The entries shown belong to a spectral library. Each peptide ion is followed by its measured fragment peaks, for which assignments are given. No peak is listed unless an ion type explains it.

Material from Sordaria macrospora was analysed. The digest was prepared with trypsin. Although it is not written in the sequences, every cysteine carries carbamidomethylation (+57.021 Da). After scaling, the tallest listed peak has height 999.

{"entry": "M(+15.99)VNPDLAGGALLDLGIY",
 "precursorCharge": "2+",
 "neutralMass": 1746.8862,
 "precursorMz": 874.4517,
 "Mz": [136.076, 143.118, 171.112, 182.081, 183.113, 201.123, 219.116, 229.117, 247.110, 284.197, 286.139, 295.165, 342.203, 361.155, 397.204, 399.225, 440.213, 573.229, 686.316, 740.329, 757.351, 871.396, 925.408, 942.432, 1037.506, 1038.509, 1055.525, 1168.598, 1283.615],
 "rel": [154, 216, 166, 195, 33, 85, 118, 134, 266, 71, 206, 128, 228, 339, 27, 160, 34, 74, 193, 26, 228, 304, 122, 999, 71, 71, 618, 70, 106],
 "annotation": ["imm Y", "internal LG-28", "internal LG", "y1", "b2-64", "internal DL-28", "a2", "internal DL", "b2", "internal LGI", "internal DLG", "y2", "internal LLD", "b3", "internal PDLA", "internal LDLG", "internal NPDL", "b5", "b6", "b7-17", "b7", "b9", "b10-17", "b10", "b11-18", "b11-18 M+1", "b11", "b12", "b13"]}
Assignment confidence: 99%

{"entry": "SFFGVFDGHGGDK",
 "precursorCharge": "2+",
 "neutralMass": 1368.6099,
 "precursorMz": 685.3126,
 "Mz": [110.071, 120.081, 129.102, 130.086, 147.112, 177.102, 195.087, 205.097, 207.112, 235.107, 304.163, 352.165, 364.164, 367.133, 376.182, 382.175, 411.203, 421.187, 439.197, 466.215, 513.243, 552.252, 568.262, 570.262, 667.281, 814.345, 832.359, 931.425, 970.429, 988.448, 1117.492, 1135.512],
 "rel": [15, 599, 63, 16, 30, 22, 19, 138, 999, 434, 71, 31, 45, 17, 186, 81, 19, 55, 117, 16, 71, 18, 87, 328, 23, 104, 762, 161, 66, 618, 72, 362],
 "annotation": ["imm H", "imm F", "y1-18", "y1-17", "y1", "internal FG-28", "internal GH", "internal FG", "a2", "b2", "internal FGV", "internal FFG", "b3-18", "internal DGHG", "y4", "b3", "a4", "b4-18", "b4", "y9^2+", "y5", "y6-18", "y11^2+", "y6", "y7-18", "y8-18", "y8", "y9", "y10-18", "y10", "y11-18", "y11"]}
Assignment confidence: 99%

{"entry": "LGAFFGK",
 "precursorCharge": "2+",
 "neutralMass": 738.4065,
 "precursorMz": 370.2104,
 "Mz": [84.081, 86.097, 120.081, 129.103, 130.086, 143.118, 147.113, 171.112, 186.124, 191.118, 204.134, 219.113, 242.151, 276.134, 351.203, 498.271, 569.307, 626.330],
 "rel": [23, 999, 110, 43, 16, 60, 40, 147, 28, 20, 158, 19, 23, 114, 184, 83, 64, 213],
 "annotation": ["imm K-17", "imm L/I", "imm F", "y1-18", "y1-17", "a2", "y1", "b2", "y2-18", "internal AF-28", "y2", "internal AF", "b3", "internal GAF", "y3", "y4", "y5", "y6"]}
Assignment confidence: 99%

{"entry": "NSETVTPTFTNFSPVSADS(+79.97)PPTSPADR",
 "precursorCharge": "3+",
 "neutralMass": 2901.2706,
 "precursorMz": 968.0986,
 "Mz": [202.083, 216.097, 284.159, 313.114, 331.124, 357.177, 414.161, 432.174, 447.223, 458.235, 495.218, 513.233, 531.240, 545.271, 597.255, 614.270, 632.283, 646.312, 708.330, 743.370, 840.421, 909.436, 1007.428, 1024.474, 1078.504, 1095.523, 1122.440, 1182.538, 1193.499, 1281.584, 1378.670, 1465.666, 1476.629],
 "rel": [130, 46, 59, 45, 107, 36, 201, 110, 35, 406, 55, 172, 41, 153, 42, 131, 115, 82, 98, 193, 999, 96, 80, 110, 47, 160, 97, 228, 52, 406, 200, 136, 277],
 "annotation": ["b2", "internal TN", "internal SPV", "b3-18", "b3", "internal TSPA", "b4-18", "b4", "internal TPTF", "y4", "y9-18^2+", "b5-18", "b5", "y5", "y11^2+", "b6-18", "b6", "y6", "internal PTFTNF", "y7", "y8", "y9-98", "y9", "y10-98", "b10", "y11-98", "y10", "y12-98", "y11", "y13-98", "y14-98", "y15-98", "y14"]}
Assignment confidence: 99%